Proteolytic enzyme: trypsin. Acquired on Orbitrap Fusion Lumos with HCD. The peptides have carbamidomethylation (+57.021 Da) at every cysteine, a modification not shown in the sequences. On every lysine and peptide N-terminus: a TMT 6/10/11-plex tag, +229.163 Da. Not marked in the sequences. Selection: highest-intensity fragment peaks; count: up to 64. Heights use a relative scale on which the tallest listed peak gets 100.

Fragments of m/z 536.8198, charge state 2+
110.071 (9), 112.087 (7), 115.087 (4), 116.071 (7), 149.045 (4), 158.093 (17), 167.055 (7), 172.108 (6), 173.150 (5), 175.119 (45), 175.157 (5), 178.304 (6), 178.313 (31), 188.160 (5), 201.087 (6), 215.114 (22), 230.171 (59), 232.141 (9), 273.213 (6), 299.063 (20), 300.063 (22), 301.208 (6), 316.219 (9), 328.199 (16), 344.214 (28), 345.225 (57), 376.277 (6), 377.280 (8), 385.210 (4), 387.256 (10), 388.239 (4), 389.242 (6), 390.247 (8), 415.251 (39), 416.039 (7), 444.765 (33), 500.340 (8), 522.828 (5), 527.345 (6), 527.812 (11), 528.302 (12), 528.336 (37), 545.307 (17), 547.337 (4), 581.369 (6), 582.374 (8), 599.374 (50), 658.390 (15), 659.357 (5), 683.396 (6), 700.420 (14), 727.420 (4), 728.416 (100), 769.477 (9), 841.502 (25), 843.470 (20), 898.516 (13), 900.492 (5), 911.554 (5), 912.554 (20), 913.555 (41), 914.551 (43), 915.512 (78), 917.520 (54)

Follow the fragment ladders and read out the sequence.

The precursor ion (m/z 536.8198, charge 2+) has a neutral mass of 1071.625 Da.

y ions, from the C-terminus, starting at water plus a proton (19.018):
y1 175.119: +156.101 = R
y2 232.141: +57.022 = G
y3 345.225: +113.084 = L/I
y5 545.307: +200.082 = a gap that may be A + E (this step gives no order)
y6 658.390: +113.083 = L/I
Remaining mass between the last y ion and MH+: 414.24 = a gap that may be A + N, or G + Q, after taking off the terminal +229.16 (this step gives no order)

Series: b; read from: N-terminus; start: a proton (1.007):
b1 344.214: +343.207 = N with the terminal +229.16
b2 415.251: +71.037 = A
b3 528.336: +113.085 = L/I
b4 599.374: +71.038 = A
b5 728.416: +129.042 = E
b6 841.502: +113.086 = L/I
b7 898.516: +57.014 = G
Difference between MH+ less water and the last b ion: 156.11 = R

Peptide: NAIAELGR | calculated mass: 1071.624 Da. Note that the steps do not separate L from I.

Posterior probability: 0.99
Peak identities:
imm. R-NH3: 112.087
y1-NH3: 158.093
y1: 175.119
internal AE: 201.087
y2-NH3: 215.114
intact tag: 230.171
y2: 232.141
a1: 316.219
y3-NH3: 328.199
b1: 344.214
y3: 345.225
internal AIAE: 385.210
a2: 387.256
b2: 415.251
a3: 500.340
precursor-H2O^2: 527.812
precursor-NH3^2: 528.302
b3: 528.336
y5: 545.307
b4: 599.374
y6: 658.390
a5: 700.420
b5: 728.416
b6: 841.502
b7: 898.516